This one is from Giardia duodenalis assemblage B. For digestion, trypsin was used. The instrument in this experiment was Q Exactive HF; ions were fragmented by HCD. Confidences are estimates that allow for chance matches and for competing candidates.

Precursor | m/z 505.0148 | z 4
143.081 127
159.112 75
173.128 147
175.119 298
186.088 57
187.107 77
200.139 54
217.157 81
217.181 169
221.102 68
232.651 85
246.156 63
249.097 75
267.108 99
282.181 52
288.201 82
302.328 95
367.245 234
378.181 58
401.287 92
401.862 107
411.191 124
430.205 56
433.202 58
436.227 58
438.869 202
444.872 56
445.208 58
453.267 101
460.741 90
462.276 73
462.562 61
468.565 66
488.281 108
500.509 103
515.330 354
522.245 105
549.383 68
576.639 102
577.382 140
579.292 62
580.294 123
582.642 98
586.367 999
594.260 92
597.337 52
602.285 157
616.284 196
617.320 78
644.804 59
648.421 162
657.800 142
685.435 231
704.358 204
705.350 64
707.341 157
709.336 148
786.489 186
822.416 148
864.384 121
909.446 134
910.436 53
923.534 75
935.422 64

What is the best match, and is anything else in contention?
{"AAEHANLHSYHTVANLIR": 0.99}

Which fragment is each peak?
- 175.12: y1 +R
- 288.20: y2 +I
- 401.29: y3 +L
- 515.33: y4 +N
- 586.37: y5 +A
- 685.44: y6 +V
- 786.49: y7 +T
- 923.53: y8 +H
- 462.28: y8++
- 582.64: y15+++
- 143.08: b2 +AA
- 594.26: b6
- 707.34: b7 +L
- 616.28: b11++
- 411.19: b11+++
- 444.87: b12+++ +T
- 453.27: y8-H2O++
- 657.80: b12-H2O++
- 500.51: precursor-H2O++++
- 186.09: internal AN
- 249.10: internal EH-H2O
- 267.11: internal EH
- 436.23: internal HANL
- 445.21: b12+++ isotope

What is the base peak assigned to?
The ion at m/z 586.367 is y5, corresponding to the last 5 residues (ANLIR), charge 1+.

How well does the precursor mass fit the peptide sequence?
With a calculated m/z of 505.0145, the error comes to +0.6 ppm.

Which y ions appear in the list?
y1, y2, y3, y4, y5, y6, y7, y8 and y15.